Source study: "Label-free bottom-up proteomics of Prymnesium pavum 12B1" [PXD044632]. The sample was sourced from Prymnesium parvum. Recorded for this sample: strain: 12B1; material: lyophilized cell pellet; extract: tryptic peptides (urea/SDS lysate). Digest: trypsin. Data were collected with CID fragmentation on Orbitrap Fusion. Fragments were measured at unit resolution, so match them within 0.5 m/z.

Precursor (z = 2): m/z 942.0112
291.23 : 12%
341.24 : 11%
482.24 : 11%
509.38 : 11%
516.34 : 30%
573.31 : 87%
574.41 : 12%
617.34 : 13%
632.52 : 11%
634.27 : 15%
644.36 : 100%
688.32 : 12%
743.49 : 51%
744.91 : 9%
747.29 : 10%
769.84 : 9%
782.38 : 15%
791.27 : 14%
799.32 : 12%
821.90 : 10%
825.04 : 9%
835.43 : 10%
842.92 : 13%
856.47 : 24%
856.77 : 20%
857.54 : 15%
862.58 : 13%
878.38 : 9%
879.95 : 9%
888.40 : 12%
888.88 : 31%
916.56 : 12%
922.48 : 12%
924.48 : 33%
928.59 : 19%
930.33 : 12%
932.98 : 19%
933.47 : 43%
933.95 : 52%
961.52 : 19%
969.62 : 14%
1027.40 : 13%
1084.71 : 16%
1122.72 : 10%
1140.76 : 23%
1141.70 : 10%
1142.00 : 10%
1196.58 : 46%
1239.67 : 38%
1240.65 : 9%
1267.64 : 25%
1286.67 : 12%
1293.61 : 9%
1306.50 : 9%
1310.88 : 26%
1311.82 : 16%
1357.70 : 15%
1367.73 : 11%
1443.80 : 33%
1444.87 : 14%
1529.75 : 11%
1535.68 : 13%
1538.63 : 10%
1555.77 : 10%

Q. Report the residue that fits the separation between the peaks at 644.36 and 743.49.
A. Spacing 99.13 -> valine (V), residue mass 99.07.

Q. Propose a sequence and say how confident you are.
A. VVAAVSGNTDILVAGPGAGSK
Probability: 99%

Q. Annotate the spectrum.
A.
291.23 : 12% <y3>
341.24 : 11% <b4>
482.24 : 11% <?>
509.38 : 11% <b6-H2O>
516.34 : 30% <y6>
573.31 : 87% <y7>
574.41 : 12% <y7 13C>
617.34 : 13% <?>
632.52 : 11% <?>
634.27 : 15% <?>
644.36 : 100% <y8>
688.32 : 12% <?>
743.49 : 51% <y9>
744.91 : 9% <?>
747.29 : 10% <?>
769.84 : 9% <?>
782.38 : 15% <b9-NH3>
791.27 : 14% <?>
799.32 : 12% <b9>
821.90 : 10% <?>
825.04 : 9% <?>
835.43 : 10% <?>
842.92 : 13% <y19++>
856.47 : 24% <y10>
856.77 : 20% <?>
857.54 : 15% <?>
862.58 : 13% <?>
878.38 : 9% <?>
879.95 : 9% <?>
888.40 : 12% <?>
888.88 : 31% <?>
916.56 : 12% <?>
922.48 : 12% <?>
924.48 : 33% <?>
928.59 : 19% <?>
930.33 : 12% <?>
932.98 : 19% <?>
933.47 : 43% <precursor-H2O++>
933.95 : 52% <precursor-NH3++>
961.52 : 19% <?>
969.62 : 14% <y11>
1027.40 : 13% <?>
1084.71 : 16% <y12>
1122.72 : 10% <b12-H2O>
1140.76 : 23% <b12>
1141.70 : 10% <b12 13C>
1142.00 : 10% <?>
1196.58 : 46% <?>
1239.67 : 38% <b13>
1240.65 : 9% <b13 13C>
1267.64 : 25% <?>
1286.67 : 12% <?>
1293.61 : 9% <?>
1306.50 : 9% <?>
1310.88 : 26% <b14>
1311.82 : 16% <b14 13C>
1357.70 : 15% <?>
1367.73 : 11% <b15>
1443.80 : 33% <y16>
1444.87 : 14% <y16 13C>
1529.75 : 11% <?>
1535.68 : 13% <?>
1538.63 : 10% <?>
1555.77 : 10% <?>

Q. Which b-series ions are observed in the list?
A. b4, b9, b12, b13, b14 and b15.

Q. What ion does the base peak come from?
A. m/z 644.36: y8, the last 8 residues (AGPGAGSK), charge 1+.

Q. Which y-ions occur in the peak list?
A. y3, y6, y7, y8, y9, y10, y11, y12, y16 and y19.

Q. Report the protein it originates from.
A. NAD(P)(+)--arginine ADP-ribosyltransferase (AB1Y20_013272, A0AB34IL50), residues 32 to 52.